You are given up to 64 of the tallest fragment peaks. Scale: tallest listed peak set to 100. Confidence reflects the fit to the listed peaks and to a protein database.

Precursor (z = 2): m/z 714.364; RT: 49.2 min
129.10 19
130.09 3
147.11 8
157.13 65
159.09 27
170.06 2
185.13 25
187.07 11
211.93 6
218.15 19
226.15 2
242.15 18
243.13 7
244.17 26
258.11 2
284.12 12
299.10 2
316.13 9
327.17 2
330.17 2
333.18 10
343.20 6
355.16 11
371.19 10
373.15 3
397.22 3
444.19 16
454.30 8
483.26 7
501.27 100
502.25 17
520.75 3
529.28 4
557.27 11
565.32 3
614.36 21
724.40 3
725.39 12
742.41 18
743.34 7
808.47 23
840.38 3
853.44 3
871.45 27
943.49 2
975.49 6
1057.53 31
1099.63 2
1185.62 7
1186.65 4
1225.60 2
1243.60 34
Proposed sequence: AIGEWEQLPADAK - 0.99
Modified residues: none
Molecular formula: C64H98N16O21
Theoretical neutral mass: 1426.7092 Da
Bonds covered: 10 of 12
Protein match: Phage-related protein (BruAb1_1862, Q57B10)
Protein positions: 395-407
Taxon: Brucella abortus
Order not shown by the fragments: A1-I2, P9-A10
What each peak is:
129.10 19 y1-H2O+
130.09 3 y1-NH3+
147.11 8 y1+
157.13 65 a2+
159.09 27 imm(W)
170.06 2 ?
185.13 25 b2+
187.07 11 internal-GE
211.93 6 ?
218.15 19 y2+
226.15 2 ?
242.15 18 b3+
243.13 7 ?
244.17 26 ?
258.11 2 internal-EQ
284.12 12 internal-PAD
299.10 2 ?
316.13 9 internal-EW
327.17 2 ?
330.17 2 ?
333.18 10 y3+
343.20 6 a4+
355.16 11 internal-PADA
371.19 10 b4+
373.15 3 internal-GEW
397.22 3 ?
444.19 16 internal-WEQ
454.30 8 ?
483.26 7 ?
501.27 100 y5+
502.25 17 ?
520.75 3 y9-NH3++
529.28 4 a5+
557.27 11 b5+
565.32 3 ?
614.36 21 y6+
724.40 3 y7-H2O+
725.39 12 y7-NH3+
742.41 18 y7+
743.34 7 ?
808.47 23 ?
840.38 3 ?
853.44 3 y8-H2O+
871.45 27 y8+
943.49 2 ?
975.49 6 ?
1057.53 31 y9+
1099.63 2 ?
1185.62 7 ?
1186.65 4 ?
1225.60 2 y11-H2O+
1243.60 34 y11+
Likely co-fragmented peptide: LESYKPAWPLPK (2+), giving b2+ 243.13, y2+ 244.17, b3+ 330.17, y4+ 454.30, y7+ 808.47, y9+ 1099.63

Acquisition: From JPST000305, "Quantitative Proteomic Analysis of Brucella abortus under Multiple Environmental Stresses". The sample was taken from Brucella abortus. Recorded for this sample: strain: 104-M; material: cells. Digestion protease: trypsin. Note that the instrument was Q Exactive.